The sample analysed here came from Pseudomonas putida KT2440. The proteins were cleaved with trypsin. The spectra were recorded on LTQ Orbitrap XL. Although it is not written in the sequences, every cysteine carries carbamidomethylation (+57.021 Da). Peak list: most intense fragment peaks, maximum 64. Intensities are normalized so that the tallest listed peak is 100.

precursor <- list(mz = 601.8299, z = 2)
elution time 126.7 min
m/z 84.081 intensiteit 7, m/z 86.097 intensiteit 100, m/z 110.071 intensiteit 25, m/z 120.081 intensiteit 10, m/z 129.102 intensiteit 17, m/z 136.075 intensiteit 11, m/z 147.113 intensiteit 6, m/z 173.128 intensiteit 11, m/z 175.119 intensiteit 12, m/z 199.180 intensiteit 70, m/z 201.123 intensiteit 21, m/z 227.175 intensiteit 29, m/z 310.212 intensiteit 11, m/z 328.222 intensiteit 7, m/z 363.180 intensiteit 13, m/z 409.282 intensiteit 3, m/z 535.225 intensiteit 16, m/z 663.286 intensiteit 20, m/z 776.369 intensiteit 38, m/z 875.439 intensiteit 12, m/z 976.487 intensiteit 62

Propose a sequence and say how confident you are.
IITVLQGDGMR, secure

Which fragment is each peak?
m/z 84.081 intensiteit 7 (none), m/z 86.097 intensiteit 100 (imm. L/I), m/z 110.071 intensiteit 25 (none), m/z 120.081 intensiteit 10 (none), m/z 129.102 intensiteit 17 (none), m/z 136.075 intensiteit 11 (none), m/z 147.113 intensiteit 6 (none), m/z 173.128 intensiteit 11 (int. TV-28), m/z 175.119 intensiteit 12 (y(1)), m/z 199.180 intensiteit 70 (a(2)), m/z 201.123 intensiteit 21 (int. TV), m/z 227.175 intensiteit 29 (b(2)), m/z 310.212 intensiteit 11 (b(3)-18), m/z 328.222 intensiteit 7 (b(3)), m/z 363.180 intensiteit 13 (y(3)), m/z 409.282 intensiteit 3 (b(4)-18), m/z 535.225 intensiteit 16 (y(5)), m/z 663.286 intensiteit 20 (y(6)), m/z 776.369 intensiteit 38 (y(7)), m/z 875.439 intensiteit 12 (y(8)), m/z 976.487 intensiteit 62 (y(9))

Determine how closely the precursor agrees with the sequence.
The calculated m/z comes out at 601.8317, for an error of -3.0 ppm.

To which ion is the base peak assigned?
m/z 86.097 is identified as imm. L/I, representing the immonium ion of leucine or isoleucine.

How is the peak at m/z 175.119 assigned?
You are looking at y(1) at m/z 175.119, which corresponds to the last residue (R), charge 1+.